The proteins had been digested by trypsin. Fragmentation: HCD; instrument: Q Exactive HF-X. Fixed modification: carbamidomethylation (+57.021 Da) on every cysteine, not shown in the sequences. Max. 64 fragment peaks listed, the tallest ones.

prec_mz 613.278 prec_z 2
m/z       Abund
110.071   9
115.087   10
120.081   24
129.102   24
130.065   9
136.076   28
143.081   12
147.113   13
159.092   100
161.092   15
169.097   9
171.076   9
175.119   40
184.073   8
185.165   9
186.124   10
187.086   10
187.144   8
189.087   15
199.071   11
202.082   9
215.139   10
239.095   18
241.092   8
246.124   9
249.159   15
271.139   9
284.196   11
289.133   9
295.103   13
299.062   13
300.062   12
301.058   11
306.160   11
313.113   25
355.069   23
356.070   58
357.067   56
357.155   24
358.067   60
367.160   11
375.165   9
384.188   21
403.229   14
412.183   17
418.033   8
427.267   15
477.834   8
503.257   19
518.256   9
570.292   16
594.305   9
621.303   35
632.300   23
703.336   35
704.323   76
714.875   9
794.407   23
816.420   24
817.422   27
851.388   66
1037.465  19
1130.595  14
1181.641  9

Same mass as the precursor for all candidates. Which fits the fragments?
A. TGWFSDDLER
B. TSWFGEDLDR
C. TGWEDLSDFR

Candidate B.

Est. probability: 99%
Fragment ions: imm W 159.092, y6 704.323, y7 851.388, y1 175.119, imm F 120.081, b3-H2O 357.155, y8 1037.465, b2 189.087, a2 161.092, y3 403.229, b2-H2O 171.076, b3 375.165, y4 518.256